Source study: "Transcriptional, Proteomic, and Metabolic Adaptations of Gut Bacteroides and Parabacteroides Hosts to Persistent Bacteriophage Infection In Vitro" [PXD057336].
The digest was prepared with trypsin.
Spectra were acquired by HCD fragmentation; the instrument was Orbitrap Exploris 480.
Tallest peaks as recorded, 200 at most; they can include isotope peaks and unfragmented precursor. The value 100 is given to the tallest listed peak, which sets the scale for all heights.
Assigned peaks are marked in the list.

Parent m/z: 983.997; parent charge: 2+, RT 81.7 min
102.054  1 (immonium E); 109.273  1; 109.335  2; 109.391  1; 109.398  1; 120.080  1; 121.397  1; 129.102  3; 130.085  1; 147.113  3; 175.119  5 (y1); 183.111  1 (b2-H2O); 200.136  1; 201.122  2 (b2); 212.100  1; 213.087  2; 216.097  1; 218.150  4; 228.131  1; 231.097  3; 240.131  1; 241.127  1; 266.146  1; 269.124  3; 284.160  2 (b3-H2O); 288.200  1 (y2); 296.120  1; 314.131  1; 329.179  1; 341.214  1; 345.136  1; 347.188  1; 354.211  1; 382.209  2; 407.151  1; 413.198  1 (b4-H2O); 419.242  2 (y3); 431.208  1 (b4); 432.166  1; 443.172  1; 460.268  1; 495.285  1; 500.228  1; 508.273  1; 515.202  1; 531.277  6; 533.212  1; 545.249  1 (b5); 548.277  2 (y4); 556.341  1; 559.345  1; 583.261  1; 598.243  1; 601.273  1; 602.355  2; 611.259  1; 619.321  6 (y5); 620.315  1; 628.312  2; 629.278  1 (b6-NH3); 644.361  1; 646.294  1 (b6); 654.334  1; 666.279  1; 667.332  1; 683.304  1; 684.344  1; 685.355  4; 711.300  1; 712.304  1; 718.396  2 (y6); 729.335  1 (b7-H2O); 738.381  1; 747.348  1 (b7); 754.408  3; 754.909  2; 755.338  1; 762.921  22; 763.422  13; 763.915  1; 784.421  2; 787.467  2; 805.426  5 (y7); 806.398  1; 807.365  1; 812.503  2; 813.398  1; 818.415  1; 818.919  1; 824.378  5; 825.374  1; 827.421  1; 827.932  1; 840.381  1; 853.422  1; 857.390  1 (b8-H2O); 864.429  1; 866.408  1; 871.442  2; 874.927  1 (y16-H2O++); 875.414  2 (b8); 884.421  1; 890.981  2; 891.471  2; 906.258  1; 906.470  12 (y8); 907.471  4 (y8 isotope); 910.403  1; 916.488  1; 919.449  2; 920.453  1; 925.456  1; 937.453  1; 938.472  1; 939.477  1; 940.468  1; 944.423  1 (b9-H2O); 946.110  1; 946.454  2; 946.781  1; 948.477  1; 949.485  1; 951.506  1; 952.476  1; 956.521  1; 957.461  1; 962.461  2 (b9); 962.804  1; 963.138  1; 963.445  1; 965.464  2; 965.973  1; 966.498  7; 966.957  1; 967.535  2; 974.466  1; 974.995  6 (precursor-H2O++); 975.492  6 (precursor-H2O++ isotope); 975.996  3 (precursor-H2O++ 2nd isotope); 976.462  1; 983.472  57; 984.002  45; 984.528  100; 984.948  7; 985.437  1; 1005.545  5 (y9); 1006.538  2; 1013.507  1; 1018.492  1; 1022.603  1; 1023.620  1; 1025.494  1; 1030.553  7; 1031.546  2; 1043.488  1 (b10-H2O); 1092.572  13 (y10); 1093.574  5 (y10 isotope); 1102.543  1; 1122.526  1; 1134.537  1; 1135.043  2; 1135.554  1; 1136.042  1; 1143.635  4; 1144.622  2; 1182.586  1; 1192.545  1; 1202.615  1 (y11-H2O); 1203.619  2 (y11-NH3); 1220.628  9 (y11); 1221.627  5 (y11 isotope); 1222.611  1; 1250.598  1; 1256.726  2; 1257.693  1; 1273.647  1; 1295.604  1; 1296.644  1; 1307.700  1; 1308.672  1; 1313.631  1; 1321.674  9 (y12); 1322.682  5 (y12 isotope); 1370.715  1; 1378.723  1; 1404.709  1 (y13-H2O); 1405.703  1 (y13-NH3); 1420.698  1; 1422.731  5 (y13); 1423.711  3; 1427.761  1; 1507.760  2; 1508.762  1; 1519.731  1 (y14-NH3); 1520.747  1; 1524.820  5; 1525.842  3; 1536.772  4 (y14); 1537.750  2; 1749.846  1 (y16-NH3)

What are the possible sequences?
  ISTENTTQSVTSVAEMLR (90%)

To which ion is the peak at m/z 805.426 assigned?
m/z 805.426 is labelled y7, which refers to the last 7 residues (SVAEMLR), charge 1+.

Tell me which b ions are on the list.
b2, b4, b5, b6, b7, b8 and b9.